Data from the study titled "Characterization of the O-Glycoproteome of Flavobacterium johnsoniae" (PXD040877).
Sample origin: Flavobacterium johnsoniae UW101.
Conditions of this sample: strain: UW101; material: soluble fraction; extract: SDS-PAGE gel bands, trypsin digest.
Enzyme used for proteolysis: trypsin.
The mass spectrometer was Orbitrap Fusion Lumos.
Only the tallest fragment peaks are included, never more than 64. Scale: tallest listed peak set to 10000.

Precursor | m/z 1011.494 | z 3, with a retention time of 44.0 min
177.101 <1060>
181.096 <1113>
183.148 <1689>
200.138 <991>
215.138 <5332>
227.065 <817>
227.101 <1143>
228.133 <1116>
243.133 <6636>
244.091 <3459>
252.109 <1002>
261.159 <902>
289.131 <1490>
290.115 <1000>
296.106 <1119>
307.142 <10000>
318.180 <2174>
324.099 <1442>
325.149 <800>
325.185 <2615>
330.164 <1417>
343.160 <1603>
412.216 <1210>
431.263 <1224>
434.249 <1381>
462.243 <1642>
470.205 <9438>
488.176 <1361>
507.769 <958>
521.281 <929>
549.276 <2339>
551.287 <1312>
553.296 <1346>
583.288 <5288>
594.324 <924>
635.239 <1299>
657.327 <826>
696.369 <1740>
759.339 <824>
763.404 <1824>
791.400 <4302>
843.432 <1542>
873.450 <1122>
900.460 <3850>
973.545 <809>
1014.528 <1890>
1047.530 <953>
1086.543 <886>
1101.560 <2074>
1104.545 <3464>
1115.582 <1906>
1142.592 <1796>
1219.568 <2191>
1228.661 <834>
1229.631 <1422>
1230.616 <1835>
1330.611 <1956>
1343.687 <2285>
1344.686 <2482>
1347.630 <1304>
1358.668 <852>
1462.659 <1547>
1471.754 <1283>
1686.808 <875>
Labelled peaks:
m/z 307.14: y2
m/z 470.21: y3
m/z 243.13: b2
m/z 215.14: a2
m/z 583.29: y4
m/z 791.40: b7
m/z 900.46: y7
m/z 1104.55: y9
m/z 244.09: int(DQ)
m/z 325.19: int(PIN)
m/z 1344.69: b12 isotope
m/z 1343.69: b12
m/z 1219.57: y10
m/z 318.18: int(GFL)
m/z 1330.61: y11-NH3
m/z 1115.58: b10
m/z 763.40: a7
m/z 696.37: y5
m/z 462.24: int(PINH)
m/z 343.16: int(NLD)
m/z 1462.66: y12
m/z 843.43: y6
m/z 289.13: y2-H2O
m/z 324.10: int(YC(cam))
m/z 330.16: b3
m/z 553.30: int(PINLD)
m/z 1347.63: y11
m/z 1471.75: b13
m/z 431.26: int(GFLL)
m/z 412.22: int(SPIN)
m/z 296.11: int(YC(cam)-CO)
m/z 228.13: int(IN)
m/z 252.11: int(NH)
m/z 290.12: y2-NH3
m/z 200.14: int(IN-CO)
m/z 1047.53: y8
m/z 261.16: int(FL)
m/z 1228.66: b11
Peptide: IESPINHPINLDQVDQDGFGFLLYC(cam)K, near certain
Formula: C137H206N34O42S; Monoisotopic mass: 3031.4750 Da; Cleavages seen: 18 of 25; Neutral mass: 3031.460 Da; Order not fixed by the main ion series: I1-E2, P4-H7, P8-N10, C25-K26